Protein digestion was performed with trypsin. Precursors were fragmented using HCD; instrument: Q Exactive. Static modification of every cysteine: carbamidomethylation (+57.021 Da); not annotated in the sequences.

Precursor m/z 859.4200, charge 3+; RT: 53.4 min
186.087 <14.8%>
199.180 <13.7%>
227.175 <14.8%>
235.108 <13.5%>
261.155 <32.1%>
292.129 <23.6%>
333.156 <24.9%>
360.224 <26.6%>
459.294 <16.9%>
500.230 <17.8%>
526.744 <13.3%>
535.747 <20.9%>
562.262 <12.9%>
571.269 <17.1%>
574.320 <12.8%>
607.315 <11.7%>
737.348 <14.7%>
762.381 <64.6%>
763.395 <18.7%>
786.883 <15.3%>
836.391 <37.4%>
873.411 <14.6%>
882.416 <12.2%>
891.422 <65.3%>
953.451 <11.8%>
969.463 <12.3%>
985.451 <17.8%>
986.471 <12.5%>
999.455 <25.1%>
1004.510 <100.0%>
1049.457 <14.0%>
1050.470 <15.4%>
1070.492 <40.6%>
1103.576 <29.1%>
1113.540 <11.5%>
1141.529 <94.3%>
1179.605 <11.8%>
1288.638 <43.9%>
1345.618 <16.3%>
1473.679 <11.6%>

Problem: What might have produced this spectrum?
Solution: TSPHLDGQYAAFGQVIEGMDVVNK
Est. probability: 0.99

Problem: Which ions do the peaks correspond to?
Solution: {"internal GQ": 186.087, "internal YA": 235.108, "y2": 261.155, "internal QY": 292.129, "internal FGQ": 333.156, "y3": 360.224, "y4": 459.294, "b9^2": 500.230, "b10-H2O^2": 526.744, "b10^2": 535.747, "b11-H2O^2": 562.262, "b11^2": 571.269, "y5": 574.320, "y11-H2O^2": 607.315, "b14^2": 737.348, "y7": 762.381, "b15^2": 786.883, "b8": 836.391, "y8-H2O": 873.411, "y8": 891.422, "b9": 999.455, "y9": 1004.510, "b20-H2O^2": 1050.470, "b10": 1070.492, "y10": 1103.576, "a11": 1113.540, "b11": 1141.529, "b13": 1345.618, "b14": 1473.679}

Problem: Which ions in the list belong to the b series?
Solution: b8, b9, b10, b11, b13, b14 and b15.